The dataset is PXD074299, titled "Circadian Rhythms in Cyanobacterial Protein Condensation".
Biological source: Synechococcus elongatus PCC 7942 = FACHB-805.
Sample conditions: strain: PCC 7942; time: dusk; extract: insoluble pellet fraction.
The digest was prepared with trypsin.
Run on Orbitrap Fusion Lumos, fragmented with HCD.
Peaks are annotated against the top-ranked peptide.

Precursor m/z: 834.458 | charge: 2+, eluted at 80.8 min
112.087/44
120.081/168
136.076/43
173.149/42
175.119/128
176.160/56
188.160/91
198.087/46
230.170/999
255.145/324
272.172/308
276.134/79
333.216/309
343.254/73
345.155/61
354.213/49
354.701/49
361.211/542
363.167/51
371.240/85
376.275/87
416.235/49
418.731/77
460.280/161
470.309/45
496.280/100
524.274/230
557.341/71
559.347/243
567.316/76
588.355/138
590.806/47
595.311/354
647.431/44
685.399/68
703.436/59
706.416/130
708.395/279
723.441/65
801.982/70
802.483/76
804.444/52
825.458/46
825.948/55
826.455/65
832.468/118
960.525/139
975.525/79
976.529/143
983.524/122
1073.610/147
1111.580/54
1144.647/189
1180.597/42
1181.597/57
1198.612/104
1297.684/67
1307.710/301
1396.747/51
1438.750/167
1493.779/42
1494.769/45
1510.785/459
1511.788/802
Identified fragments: cleaved tag (230.170), b1 (361.211), b3 (595.311), y2-NH3 (255.145), a1 (333.216), y2 (272.172), y11 (1307.710), b4 (708.395), b2 (524.274), y10 (1144.647), immonium F (120.081), y9 (1073.610), y8 (960.525), y1 (175.119), b6 (983.524), y7 (832.468), b8 (1198.612), a2 (496.280), y3 (371.240), int. QF (276.134), a3 (567.316), y5 (557.341), y6 (685.399), b9 (1297.684), precursor-NH3 2+ isotope (826.455), int. FQS-H2O (345.155), b8-NH3 (1181.597), precursor-NH3 2+ (825.948), b7 (1111.580), int. FQS (363.167), b10 (1396.747), y3-NH3 (354.213), precursor-H2O 2+ (825.458), y4 (470.309), immonium R-NH3 (112.087), immonium Y (136.076), b8-H2O (1180.597)
Best candidate: (+229.16)-MYALQFQSVVPR
Assignment confidence: 0.99
Formula: C74[13C]4H123N18[15N]O19S; Calculated monoisotopic mass: 1666.9068 Da; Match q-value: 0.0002; Organism: Synechococcus elongatus; Observed mass: 1666.901 Da